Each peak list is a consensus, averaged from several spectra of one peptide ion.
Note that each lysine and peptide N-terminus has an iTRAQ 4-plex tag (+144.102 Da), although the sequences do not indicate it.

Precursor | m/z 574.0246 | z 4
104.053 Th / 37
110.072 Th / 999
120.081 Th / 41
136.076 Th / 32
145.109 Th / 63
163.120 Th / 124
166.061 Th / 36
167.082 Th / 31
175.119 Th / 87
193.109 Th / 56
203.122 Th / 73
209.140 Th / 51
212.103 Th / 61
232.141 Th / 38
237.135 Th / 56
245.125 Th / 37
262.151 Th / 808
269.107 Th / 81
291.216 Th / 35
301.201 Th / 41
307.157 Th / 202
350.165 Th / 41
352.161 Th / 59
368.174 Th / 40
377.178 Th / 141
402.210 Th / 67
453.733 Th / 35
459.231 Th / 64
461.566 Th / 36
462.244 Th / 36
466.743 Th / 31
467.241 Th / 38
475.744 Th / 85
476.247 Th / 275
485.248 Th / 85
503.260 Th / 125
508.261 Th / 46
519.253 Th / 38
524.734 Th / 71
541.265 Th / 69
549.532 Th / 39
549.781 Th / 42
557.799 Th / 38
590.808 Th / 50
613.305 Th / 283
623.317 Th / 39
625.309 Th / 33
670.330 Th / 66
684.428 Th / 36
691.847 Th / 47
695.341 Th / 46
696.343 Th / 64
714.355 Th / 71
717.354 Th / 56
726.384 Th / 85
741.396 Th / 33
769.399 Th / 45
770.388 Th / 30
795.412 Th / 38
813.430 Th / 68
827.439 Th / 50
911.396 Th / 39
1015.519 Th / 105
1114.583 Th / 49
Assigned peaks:
175.119	y1 +R
262.151	y2 +S
377.178	y3 +D
476.247	y4 +V
613.305	y5 +H
307.157	y5++
726.384	y6 +L
827.439	y7 +T
1015.519	y9 +ST
508.261	y9++
1114.583	y10 +V
557.799	y10++
623.317	y11++ +M
691.847	y12++ +H
461.566	y12+++
232.141	b1 +S
911.396	b7
524.734	b8++ +H
245.125	y2-NH3
402.210	b3-H3PO4
503.260	b4-H3PO4
714.355	b6-H3PO4
813.430	b7-H3PO4
475.744	b8-H3PO4++
541.265	b9-H3PO4++
549.532	p-H3PO4++++
209.140	int VH-CO
212.103	int PN
237.135	int VH
269.107	int HM
352.161	int HVD
368.174	int VHM
467.241	int VHMV
104.053	imm M
110.072	imm H
145.109	intact tag
549.781	p-H3PO4++++ M+1
Assignment: STS(+79.97)TPNVHMVSTTLHVDSR
Confidence: 45%
Other candidates: STST(+79.97)PNVHMVSTTLHVDSR [30%]; ST(+79.97)STPNVHMVSTTLHVDSR [20%]; S(+79.97)TSTPNVHMVSTTLHVDSR [5%]

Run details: The origin of the sample is Mus musculus. The fragmentation method was HCD.